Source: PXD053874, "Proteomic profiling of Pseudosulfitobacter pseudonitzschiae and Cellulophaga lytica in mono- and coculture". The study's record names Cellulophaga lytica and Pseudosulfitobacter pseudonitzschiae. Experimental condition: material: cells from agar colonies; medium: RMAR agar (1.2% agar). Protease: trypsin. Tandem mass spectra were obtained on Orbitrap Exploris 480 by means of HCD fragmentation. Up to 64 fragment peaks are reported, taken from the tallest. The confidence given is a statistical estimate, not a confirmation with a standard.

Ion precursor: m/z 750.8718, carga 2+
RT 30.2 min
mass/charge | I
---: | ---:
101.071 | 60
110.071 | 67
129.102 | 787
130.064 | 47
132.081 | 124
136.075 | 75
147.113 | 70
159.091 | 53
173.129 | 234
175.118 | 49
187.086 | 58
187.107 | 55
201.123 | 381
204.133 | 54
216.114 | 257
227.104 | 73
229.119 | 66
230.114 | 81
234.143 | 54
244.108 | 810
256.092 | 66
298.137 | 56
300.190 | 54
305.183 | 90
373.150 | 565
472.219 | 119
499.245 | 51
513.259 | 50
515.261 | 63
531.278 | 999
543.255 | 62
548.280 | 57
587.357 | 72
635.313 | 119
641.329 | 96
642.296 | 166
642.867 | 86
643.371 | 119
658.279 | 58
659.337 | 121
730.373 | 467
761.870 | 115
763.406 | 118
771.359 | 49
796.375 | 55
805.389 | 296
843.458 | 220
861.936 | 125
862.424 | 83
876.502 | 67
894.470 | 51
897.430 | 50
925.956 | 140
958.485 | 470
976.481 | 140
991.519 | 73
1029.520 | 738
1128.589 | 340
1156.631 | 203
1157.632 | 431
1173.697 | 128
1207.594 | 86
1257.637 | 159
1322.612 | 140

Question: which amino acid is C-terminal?
Lysine, K.

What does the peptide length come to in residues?
The peptide is 14 residues long.

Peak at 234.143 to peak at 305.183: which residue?
Gap 71.040: alanine (A), residue mass 71.037.

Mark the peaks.
y1 +K 147.113
y2 +S 234.143
y3 +A 305.183
y5 +PE 531.278
y6 +Q 659.337
y7 +A 730.373
y8 +I 843.458
y9 +D 958.485
y10 +A 1029.520
y10^2 515.261
y11 +V 1128.589
y12 +E 1257.637
b2 +GW 244.108
b3 +E 373.150
b4 +V 472.219
b5 +A 543.255
b6 +D 658.279
b7 +I 771.359
y1-18 129.102
y6-18 641.329
a2 216.114
int. EV-28 201.123
int. PE 227.104
int. EV 229.119
int. PEA 298.137
Imm-Q 101.071
Imm-W 159.091

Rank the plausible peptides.
1. GWEVADIAQPEASK (prob. 99%)

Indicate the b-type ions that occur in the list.
b2, b3, b4, b5, b6 and b7.

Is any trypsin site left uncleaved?
None were missed.